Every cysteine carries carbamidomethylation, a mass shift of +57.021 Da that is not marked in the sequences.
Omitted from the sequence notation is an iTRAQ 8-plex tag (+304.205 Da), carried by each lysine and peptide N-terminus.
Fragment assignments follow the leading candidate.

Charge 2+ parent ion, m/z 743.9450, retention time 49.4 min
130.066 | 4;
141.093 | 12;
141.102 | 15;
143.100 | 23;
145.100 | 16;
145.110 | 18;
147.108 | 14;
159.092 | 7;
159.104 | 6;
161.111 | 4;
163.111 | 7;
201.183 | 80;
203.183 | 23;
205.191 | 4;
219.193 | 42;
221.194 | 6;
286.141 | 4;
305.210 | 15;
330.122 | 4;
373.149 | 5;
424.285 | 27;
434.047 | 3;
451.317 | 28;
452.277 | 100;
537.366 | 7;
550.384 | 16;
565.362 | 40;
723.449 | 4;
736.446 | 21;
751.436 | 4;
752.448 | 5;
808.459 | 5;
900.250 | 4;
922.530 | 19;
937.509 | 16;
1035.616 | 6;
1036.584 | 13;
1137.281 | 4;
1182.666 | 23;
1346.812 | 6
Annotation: y1+ = 451.317; y2+ = 550.384; y4+ = 736.446; y5+ = 922.530; y6+ = 1035.616; b1+ = 452.277; b2+ = 565.362; b3+ = 751.436; b4+ = 808.459; b5+ = 937.509; b6+ = 1036.584; a1+ = 424.285; a2+ = 537.366; a3+ = 723.449; internal-WGE = 373.149; Imm-W = 159.092; cleaved tag = 305.210
Putative peptide: FIWGEVK
Confidence: near certain, 99%
Mods: only the fixed ones | Formula: C58[13C]14H111N15[15N]2O16 | Theoretical neutral mass: 1485.8805 Da | Mass error: -3.4 ppm | Explained intensity: 51% | Cleavages seen: 6 of 6 | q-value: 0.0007 | Precursor neutral mass: 1485.875 Da | Order taken from the database: none

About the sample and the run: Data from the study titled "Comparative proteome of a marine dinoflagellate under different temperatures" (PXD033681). The sample was sourced from Prorocentrum donghaiense. Protein digestion was performed with trypsin. The spectra come from Q Exactive, and fragmentation was by HCD.